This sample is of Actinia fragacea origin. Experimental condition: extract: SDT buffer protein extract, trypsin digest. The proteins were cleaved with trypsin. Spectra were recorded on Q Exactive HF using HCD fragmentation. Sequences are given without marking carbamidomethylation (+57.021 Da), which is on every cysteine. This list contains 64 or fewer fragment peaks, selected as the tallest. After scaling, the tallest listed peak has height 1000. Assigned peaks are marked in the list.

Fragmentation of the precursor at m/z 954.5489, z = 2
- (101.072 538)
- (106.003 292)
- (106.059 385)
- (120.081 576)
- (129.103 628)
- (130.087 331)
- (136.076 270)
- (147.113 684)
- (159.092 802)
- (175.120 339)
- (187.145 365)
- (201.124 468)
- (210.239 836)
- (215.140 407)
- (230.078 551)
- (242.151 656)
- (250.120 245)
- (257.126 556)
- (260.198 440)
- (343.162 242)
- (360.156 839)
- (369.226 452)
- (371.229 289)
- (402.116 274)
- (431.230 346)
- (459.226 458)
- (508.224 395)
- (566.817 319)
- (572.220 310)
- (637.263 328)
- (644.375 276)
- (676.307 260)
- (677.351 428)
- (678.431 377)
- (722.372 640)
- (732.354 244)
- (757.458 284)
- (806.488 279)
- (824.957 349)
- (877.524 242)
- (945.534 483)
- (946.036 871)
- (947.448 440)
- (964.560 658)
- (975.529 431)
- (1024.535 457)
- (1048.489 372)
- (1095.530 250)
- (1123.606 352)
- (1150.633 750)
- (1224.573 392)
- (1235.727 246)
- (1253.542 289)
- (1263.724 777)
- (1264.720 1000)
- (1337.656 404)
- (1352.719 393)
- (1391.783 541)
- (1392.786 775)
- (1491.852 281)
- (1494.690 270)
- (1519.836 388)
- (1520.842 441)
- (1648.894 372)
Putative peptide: unassigned
Precursor neutral mass: 1907.083 Da